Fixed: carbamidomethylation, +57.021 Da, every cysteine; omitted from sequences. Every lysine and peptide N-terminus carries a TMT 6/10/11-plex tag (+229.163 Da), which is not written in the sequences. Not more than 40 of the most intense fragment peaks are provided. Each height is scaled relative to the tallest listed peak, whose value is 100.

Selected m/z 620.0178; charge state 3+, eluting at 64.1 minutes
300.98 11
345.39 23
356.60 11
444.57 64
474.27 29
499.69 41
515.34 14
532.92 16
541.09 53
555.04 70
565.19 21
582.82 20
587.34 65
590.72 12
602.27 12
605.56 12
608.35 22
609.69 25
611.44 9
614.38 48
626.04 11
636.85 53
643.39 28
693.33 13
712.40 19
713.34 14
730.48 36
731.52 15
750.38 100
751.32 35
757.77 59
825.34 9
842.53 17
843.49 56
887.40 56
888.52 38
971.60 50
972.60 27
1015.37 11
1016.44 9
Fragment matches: 750.38 -> y6; 555.04 -> b8 2+; 587.34 -> y5; 444.57 -> y7 2+; 757.77 -> b11 2+; 887.40 -> y7; 843.49 -> b6; 636.85 -> b9 2+; 971.60 -> b7; 614.38 -> p-H2O 3+; 888.52 -> y7 iso1; 730.48 -> b5; 751.32 -> y6 iso1; 474.27 -> y4; 643.39 -> b4; 972.60 -> b7 iso1; 608.35 -> y10 2+; 565.19 -> y9 2+; 712.40 -> b5-H2O; 842.53 -> b13 2+; 731.52 -> b5 iso1; 515.34 -> b3; 693.33 -> b10 2+
Possible identities:
1. VVSQSLQHYLELGR [0.99]
Mods: only the fixed ones
Theoretical neutral mass: 1857.0311 Da
Precursor mass error: +0.2 ppm
Explained intensity: 76%
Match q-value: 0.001
Neutral mass: 1857.032 Da

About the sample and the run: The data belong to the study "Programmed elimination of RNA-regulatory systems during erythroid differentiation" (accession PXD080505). Species in the dataset: Homo sapiens and Mus musculus. Recorded for this sample: material: sorted blood reticulocytes; method: TMT multiplexed, SPS-MS3 with FAIMS; fraction: BPRP fraction 03. The protease used was trypsin. MS2 fragmentation method: CID. Fragment tolerance: 0.5 m/z.